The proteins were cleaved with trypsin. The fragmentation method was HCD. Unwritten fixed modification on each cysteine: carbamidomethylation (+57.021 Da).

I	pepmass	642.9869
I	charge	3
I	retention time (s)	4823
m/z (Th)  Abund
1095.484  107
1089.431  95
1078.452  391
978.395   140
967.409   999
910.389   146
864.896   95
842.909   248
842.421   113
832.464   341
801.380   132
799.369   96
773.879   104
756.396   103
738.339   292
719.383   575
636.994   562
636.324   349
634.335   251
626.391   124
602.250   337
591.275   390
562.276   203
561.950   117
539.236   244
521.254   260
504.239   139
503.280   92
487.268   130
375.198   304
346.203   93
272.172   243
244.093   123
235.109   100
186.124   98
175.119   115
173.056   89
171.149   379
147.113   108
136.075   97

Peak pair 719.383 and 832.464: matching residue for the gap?
A difference of 113.081 is observed; it matches leucine or isoleucine (L/I), residue mass 113.084.

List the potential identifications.
#1 VVKNFMIQGGDFSEGNGK 0.99

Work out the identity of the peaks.
y1 (147.113), y4 (375.198), y5 (504.239), y6 (591.275), y7 (738.339), y9 (910.389), y10 (967.409), y11 (1095.484), y16++ (864.896), b6 (719.383), b7 (832.464), y2-H2O (186.124), y11-NH3 (1078.452), y11-H2O++ (539.236), a2 (171.149), int. GD (173.056), int. FS (235.109), int. KNFM (521.254)